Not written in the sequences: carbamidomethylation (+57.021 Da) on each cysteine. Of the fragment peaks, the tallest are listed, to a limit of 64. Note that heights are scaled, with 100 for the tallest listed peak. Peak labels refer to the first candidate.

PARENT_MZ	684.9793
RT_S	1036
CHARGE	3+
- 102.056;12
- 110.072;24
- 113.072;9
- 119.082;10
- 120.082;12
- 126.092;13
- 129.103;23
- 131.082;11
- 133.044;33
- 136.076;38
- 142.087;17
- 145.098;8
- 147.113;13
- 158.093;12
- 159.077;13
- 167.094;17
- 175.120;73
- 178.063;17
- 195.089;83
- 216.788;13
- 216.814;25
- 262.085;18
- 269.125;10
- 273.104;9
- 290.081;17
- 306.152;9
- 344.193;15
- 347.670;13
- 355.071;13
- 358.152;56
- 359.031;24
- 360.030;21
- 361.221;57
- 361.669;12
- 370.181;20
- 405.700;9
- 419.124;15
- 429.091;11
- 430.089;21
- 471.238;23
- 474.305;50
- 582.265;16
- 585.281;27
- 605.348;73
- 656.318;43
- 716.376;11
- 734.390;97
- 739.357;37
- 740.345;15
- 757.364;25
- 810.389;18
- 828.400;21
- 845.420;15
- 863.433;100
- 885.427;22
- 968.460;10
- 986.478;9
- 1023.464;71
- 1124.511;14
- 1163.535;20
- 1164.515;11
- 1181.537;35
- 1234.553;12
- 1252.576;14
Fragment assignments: 102.056: imm E, 110.072: imm H, 133.044: imm C(cam), 136.076: imm Y, 158.093: y1-17, 167.094: a2, 175.120: y1, 195.089: b2, 358.152: b3, 370.181: b7-18(2+), 405.700: b8-18(2+), 419.124: int(CEE), 471.238: b4, 585.281: b5, 656.318: b6, 739.357: b7-18, 740.345: b7-17, 757.364: b7, 810.389: b8-18, 828.400: b8, 885.427: b9, 968.460: b10-18, 986.478: b10
Rank 1: GHYLNATAGTCEEM(ox)IK(mal)R (99%)
Calculated mass: 2051.9041 Da
Bonds covered: 10 of 16
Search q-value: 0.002

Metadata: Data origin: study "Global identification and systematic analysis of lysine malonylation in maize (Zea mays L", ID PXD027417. The sample was prepared from Zea mays. Conditions of this sample: strain: Qingnong-11; material: young leaves; time: four-leaf stage; setting: greenhouse, 25 °C; extract: anti-malonyllysine antibody enrichment of tryptic peptides. Peptides were produced with trypsin as the protease. Precursors were fragmented using HCD; instrument: Q Exactive Plus.